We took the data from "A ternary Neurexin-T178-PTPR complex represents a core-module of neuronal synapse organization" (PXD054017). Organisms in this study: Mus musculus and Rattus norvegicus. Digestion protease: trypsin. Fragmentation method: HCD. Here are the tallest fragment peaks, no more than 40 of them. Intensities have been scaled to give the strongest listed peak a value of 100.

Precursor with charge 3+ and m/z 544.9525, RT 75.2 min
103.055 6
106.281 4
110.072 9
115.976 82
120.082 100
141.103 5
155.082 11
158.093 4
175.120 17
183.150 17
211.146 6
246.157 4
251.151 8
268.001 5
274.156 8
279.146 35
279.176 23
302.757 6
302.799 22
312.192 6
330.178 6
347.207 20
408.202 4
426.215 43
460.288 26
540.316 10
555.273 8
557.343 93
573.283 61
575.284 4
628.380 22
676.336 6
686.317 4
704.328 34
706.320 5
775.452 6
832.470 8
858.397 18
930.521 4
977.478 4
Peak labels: y1 +R 175.120, y2 +A 246.157, y3 +T 347.207, y4 +L 460.288, y5 +P 557.343, y5²⁺ 279.176, y6 +A 628.380, y7 +F 775.452, y8 +G 832.470, b2 +(+27.99)-LH 279.146, b3 +F 426.215, b4 +F 573.283, b5 +M 704.328, b7 +PG 858.397, y1-NH3 158.093, y3-NH3 330.178, y5-NH3 540.316, b3-H2O 408.202, b4-H2O 555.273, b5-H2O 686.317, a2 251.151, PG internal 155.082, PL-CO internal 183.150, PL internal 211.146, PLT internal 312.192, imm H 110.072, imm F 120.082
Assignment: (+27.99)-LHFFMPGFAPLTAR [probable]
Elemental formula: C79H113N19O17S
Monoisotopic mass: 1631.8283 Da
Matched intensity: 79%
Bond coverage: 12 of 13
Precursor neutral mass: 1631.836 Da
Order taken from the database: L1-H2